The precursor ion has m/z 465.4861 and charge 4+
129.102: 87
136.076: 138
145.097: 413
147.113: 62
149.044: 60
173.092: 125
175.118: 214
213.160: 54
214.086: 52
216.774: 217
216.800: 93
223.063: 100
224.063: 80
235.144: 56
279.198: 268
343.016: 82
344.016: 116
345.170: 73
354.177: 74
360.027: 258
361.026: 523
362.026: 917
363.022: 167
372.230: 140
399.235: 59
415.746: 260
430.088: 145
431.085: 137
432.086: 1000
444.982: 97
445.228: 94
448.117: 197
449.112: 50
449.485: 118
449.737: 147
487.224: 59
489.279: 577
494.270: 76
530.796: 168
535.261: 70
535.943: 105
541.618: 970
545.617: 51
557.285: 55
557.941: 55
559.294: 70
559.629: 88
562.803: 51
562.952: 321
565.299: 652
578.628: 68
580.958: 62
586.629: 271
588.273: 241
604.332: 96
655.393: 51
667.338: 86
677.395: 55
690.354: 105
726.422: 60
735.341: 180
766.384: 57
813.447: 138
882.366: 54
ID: TASRGDFM(ox)FSADRLIR, probability 0.99
Modified residues: oxidation on M8; Elemental formula: C79H127N25O25S; Theoretical neutral mass: 1857.9156 Da; Bond coverage: 9 of 15; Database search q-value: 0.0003; Protein: Uracil phosphoribosyltransferase homolog (Uprt, B1AVZ0); Protein positions: 131-146; Precursor neutral mass: 1857.915 Da
Matched peaks: 175.118 (y1+); 279.198 (y4++); 372.230 (y6++); 415.746 (y7++); 489.279 (y8++); 562.952 (y14+++); 586.629 (y15+++); 173.092 (b2+); 588.273 (b6+); 735.341 (b7+); 655.393 (y5-NH3+); 726.422 (y6-NH3+); 145.097 (a2+); 449.485 (precursor-CH4SO++++); 449.737 (precursor-CH4SO++++ M+1)

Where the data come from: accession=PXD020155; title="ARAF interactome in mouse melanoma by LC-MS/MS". Sample origin: Mus musculus. The study asks which proteins bind ARAF in NRAS-mutated mouse melanoma cells. Endogenous ARAF was immunoprecipitated from ARAF-only cells (BRAF and CRAF double knockout, 5 replicates) and from control cells with shRNA knockdown of ARAF (4 replicates). The immune complexes were compared by label-free quantitative LC-MS/MS. Conditions of this sample: strain: NRAS-mutated mouse melanoma cells; material: cultured melanoma cells; medium: HAM F-12 with 10% fetal bovine serum; extract: anti-ARAF immunoprecipitation, on-bead tryptic digest. Peptides were generated by digestion with trypsin. These are HCD spectra acquired on Q Exactive HF-X.